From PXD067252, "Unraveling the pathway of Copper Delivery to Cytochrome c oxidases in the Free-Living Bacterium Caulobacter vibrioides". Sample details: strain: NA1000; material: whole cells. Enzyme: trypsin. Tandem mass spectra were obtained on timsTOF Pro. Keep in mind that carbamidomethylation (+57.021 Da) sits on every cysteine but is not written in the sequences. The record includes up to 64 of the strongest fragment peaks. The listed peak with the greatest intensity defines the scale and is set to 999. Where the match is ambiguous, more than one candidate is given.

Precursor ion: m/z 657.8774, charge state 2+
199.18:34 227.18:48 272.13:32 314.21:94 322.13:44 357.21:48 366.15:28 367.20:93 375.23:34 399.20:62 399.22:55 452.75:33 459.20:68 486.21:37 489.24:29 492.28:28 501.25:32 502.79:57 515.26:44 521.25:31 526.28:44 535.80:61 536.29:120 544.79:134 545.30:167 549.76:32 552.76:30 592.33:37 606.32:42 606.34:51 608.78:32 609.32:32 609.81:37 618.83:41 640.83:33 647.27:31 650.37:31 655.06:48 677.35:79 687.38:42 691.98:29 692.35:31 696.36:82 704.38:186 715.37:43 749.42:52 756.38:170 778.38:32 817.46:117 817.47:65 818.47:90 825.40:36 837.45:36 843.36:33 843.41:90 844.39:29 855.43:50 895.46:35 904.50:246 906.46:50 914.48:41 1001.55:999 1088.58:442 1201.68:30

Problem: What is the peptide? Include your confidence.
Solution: LLSPSIESIEVK, 99%

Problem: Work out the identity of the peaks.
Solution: 227.18 [b2], 272.13 [SPS internal], 314.21 [b3], 357.21 [y3-H2O], 375.23 [y3], 452.75 [y8(2+)], 492.28 [y9-H2O(2+)], 535.80 [y10-H2O(2+)], 536.29 [y10-NH3(2+)], 544.79 [y10(2+)], 545.30 [y10(2+) iso1], 592.33 [y11-H2O(2+)], 704.38 [y6], 817.46 [y7], 818.47 [y7 iso1], 904.50 [y8], 1001.55 [y9], 1088.58 [y10], 1201.68 [y11]

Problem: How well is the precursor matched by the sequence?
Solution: The theoretical m/z is 657.8794, which gives an error of -3.0 ppm.

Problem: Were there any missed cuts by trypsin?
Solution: Zero.